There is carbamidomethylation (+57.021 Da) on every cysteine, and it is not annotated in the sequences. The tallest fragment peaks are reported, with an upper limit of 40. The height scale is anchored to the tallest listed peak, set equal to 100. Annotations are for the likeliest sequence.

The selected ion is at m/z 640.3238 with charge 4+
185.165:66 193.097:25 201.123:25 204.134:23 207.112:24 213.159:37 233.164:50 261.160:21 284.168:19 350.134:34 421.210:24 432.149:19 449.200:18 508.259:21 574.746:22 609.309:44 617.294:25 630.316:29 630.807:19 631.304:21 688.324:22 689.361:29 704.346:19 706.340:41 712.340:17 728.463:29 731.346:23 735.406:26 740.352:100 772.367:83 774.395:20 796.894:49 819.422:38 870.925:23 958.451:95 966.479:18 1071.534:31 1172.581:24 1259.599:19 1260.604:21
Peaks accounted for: internal VL-CO at 185.17 | internal LS at 201.12 | a2 at 207.11 | internal VL at 213.16 | internal LF-CO at 233.16 | internal LF at 261.16 | y2 at 284.17 | b3 at 350.13 | a4 at 421.21 | b4 at 449.20 | y4 at 508.26 | y5 at 609.31 | y10^2 at 630.32 | b6-H2O at 631.30 | b7-H2O at 688.32 | b7 at 706.34 | y12-H2O^2 at 731.35 | y12^2 at 740.35 | y6 at 772.37 | y13^2 at 796.89 | b8 at 819.42 | y7 at 958.45 | b9 at 966.48 | y8 at 1071.53 | y9 at 1172.58 | y10 at 1259.60 | y10 iso1 at 1260.60
Rank 1: YADVLSGLFLGYSTLWYTSHHK
Reliability: 0.99
Mods: none
Elemental formula: C122H172N28O33
Monoisotopic mass: 2557.2642 Da
Mass error: +0.8 ppm
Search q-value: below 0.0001
Protein match: Acyl-coenzyme A dehydrogenase (Esi_0182_0007, D8LGX1)
Organism: Ectocarpus siliculosus

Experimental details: Sampled organism(s): Ectocarpus siliculosus. Sample conditions: strain: Ec32; material: histones from isolated nuclei; extract: acid-extracted histones, SDS-PAGE gel band, protease digest. The digest was prepared with trypsin. The instrument in this experiment was Q Exactive HF-X; ions were fragmented by HCD.